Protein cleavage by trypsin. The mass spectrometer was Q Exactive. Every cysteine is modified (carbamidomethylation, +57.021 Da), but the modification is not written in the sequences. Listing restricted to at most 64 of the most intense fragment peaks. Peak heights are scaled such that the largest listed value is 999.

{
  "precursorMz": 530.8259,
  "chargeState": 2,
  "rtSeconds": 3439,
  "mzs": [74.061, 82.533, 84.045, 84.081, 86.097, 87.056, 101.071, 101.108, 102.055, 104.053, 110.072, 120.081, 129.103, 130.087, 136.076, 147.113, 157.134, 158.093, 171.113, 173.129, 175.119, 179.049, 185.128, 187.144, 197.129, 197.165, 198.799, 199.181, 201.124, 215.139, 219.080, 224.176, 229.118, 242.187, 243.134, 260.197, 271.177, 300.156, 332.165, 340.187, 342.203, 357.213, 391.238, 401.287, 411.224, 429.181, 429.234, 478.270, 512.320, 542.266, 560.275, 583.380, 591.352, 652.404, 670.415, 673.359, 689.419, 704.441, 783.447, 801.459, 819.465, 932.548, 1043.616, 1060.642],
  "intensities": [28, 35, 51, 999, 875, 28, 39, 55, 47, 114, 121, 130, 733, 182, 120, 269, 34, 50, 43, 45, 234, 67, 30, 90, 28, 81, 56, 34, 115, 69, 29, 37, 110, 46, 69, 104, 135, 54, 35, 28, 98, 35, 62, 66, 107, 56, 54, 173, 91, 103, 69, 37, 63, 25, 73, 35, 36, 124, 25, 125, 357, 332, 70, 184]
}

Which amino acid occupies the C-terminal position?
Lysine, symbol K.

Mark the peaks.
147.113 → y1 +K
260.197 → y2 +I
391.238 → y3 +M
478.270 → y4 +S
591.352 → y5 +L
704.441 → y6 +L
819.465 → y7 +D
932.548 → y8 +L
242.187 → b2 +KL
357.213 → b3 +D
583.380 → b5 +LL
670.415 → b6 +S
801.459 → b7 +M
129.103 → y1-H2O
130.087 → y1-NH3
224.176 → b2-H2O
340.187 → b3-NH3
652.404 → b6-H2O
783.447 → b7-H2O
101.108 → a1
1060.642 → parent
173.129 → internal LS-CO
201.124 → internal LS
219.080 → internal SM
229.118 → internal LD
332.165 → internal LSM
342.203 → internal LDL
429.234 → internal DLLS
84.081 → imm K-NH3
86.097 → imm L/I
104.053 → imm M

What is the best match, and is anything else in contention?
1) KLDLLSMIK (99%)

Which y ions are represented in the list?
y1, y2, y3, y4, y5, y6, y7 and y8.

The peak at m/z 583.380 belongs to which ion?
It is b5 at m/z 583.380: the first 5 residues (KLDLL), charge 1+.